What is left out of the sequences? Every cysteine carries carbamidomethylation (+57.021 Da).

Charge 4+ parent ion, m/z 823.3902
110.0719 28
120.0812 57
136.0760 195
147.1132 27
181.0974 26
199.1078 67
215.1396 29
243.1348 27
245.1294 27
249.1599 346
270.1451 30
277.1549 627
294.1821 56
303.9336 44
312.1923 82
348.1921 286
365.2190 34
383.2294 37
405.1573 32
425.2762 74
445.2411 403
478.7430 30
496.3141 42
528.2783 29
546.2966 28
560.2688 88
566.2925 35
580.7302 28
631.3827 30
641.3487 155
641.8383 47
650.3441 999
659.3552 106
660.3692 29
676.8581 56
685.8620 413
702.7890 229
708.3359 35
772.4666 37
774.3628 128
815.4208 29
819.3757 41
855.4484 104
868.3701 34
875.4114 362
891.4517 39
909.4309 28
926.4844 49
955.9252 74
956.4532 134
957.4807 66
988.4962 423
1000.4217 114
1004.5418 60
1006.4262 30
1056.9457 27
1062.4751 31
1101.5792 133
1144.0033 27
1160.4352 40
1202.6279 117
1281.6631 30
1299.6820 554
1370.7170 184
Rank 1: LDSLHPDLIYNVSWNHNGSLFCSACKDK
Estimated confidence: 0.90
Modified residues: only the fixed ones | Formula: C144H216N40O45S2 | Calculated mass: 3289.5285 Da | Intensity explained: 9% | Backbone bonds with an ion: 10 of 27 | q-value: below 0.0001 | Organism: Mus musculus | Order not shown by the fragments: L1-H5, P6-L8, S13-W14, N15-F21, S23-D27
Peaks accounted for: 147.1132 is y1 +K, 708.3359 is y6, 868.3701 is y7 +C, 819.3757 is y14^2+, 955.9252 is y16^2+ +SW, 1062.4751 is y18^2+ +NV, 1144.0033 is y19^2+ +Y, 566.2925 is b5, 891.4517 is b8 +PDL, 1004.5418 is b9 +I, 1281.6631 is b11 +YN, 110.0719 is imm. H, 120.0812 is imm. F, 136.0760 is imm. Y
Probable co-eluting peptide: YLAPTILTDVDPNSK (2+), giving 277.1549 is b2, 348.1921 is b3, 445.2411 is y4, 546.2966 is b5, 560.2688 is y5, 772.4666 is b7, 774.3628 is y7, 875.4114 is y8, 988.4962 is y9, 1101.5792 is y10, 1202.6279 is b11, 1299.6820 is b12, 1370.7170 is y13

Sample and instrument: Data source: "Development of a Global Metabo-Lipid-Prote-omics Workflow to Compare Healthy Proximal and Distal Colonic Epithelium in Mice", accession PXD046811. Origin (species): Mus musculus. Sample details: genotype: wild type; health: healthy. The sample was digested using trypsin. Which instrument and fragmentation? Q Exactive HF-X and HCD.